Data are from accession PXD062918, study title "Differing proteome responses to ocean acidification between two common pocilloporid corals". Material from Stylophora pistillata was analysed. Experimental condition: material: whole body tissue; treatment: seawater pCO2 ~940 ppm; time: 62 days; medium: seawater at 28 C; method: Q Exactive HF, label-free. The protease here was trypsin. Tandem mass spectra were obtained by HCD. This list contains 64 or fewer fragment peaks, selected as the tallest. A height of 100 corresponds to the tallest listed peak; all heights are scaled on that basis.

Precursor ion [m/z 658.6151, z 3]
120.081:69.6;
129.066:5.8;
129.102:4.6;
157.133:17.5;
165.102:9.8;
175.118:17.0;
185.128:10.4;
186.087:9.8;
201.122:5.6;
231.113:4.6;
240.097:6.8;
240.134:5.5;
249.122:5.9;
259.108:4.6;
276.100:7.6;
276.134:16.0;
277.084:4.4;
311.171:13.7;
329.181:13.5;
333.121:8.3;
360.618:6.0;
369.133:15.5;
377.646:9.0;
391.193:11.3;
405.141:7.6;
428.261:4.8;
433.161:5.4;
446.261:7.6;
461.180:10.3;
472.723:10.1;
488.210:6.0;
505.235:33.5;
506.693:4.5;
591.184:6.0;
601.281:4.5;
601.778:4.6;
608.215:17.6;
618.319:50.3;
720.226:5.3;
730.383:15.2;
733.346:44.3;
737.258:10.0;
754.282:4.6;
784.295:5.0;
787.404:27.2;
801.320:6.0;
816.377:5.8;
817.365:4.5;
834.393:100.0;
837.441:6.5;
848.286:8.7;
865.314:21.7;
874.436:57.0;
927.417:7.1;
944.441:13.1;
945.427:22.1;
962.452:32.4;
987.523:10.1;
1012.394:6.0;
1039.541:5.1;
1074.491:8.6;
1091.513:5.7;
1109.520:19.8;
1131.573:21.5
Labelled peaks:
| m/z | ion |
|---|---|
| 175.118 | y1 |
| 391.193 | y3 |
| 505.235 | y4 |
| 618.319 | y5 |
| 733.346 | y6 |
| 834.393 | y7 |
| 962.452 | y8 |
| 1109.520 | y9 |
| 186.087 | b2 |
| 333.121 | b3 |
| 461.180 | b4 |
| 608.215 | b5 |
| 737.258 | b6 |
| 865.314 | b7 |
| 488.210 | y4-NH3 |
| 816.377 | y7-H2O |
| 817.365 | y7-NH3 |
| 944.441 | y8-H2O |
| 945.427 | y8-NH3 |
| 472.723 | y8-H2O++ |
| 1091.513 | y9-H2O |
| 591.184 | b5-NH3 |
| 720.226 | b6-NH3 |
| 801.320 | b7-CH4SO |
| 848.286 | b7-NH3 |
| 276.100 | int(M(ox)Q) |
| 276.134 | int(QF) |
| 277.084 | int(M(ox)E) |
| 405.141 | int(QM(ox)E) |
| 120.081 | immonium F |
Putative IDs:
1. ANM(ox)QM(ox)EQFQTDLNSER (prob. 99%)
PTMs: oxidation on M3 and oxidation on M5
Theoretical neutral mass: 1972.8255 Da
Precursor mass error: -1.0 ppm
Intensity explained: 63%
Protein's organism: Stylophora pistillata
Measured neutral mass: 1972.823 Da
Residues the ladder does not order: A1-N2, S14-E15
Apparently also in the isolation window: AIGSISGPNGVTSR [z=2] - b2 185.128, b4 329.181, y7 730.383, y8 787.404, y9 874.436, y10 987.523, y12 1131.573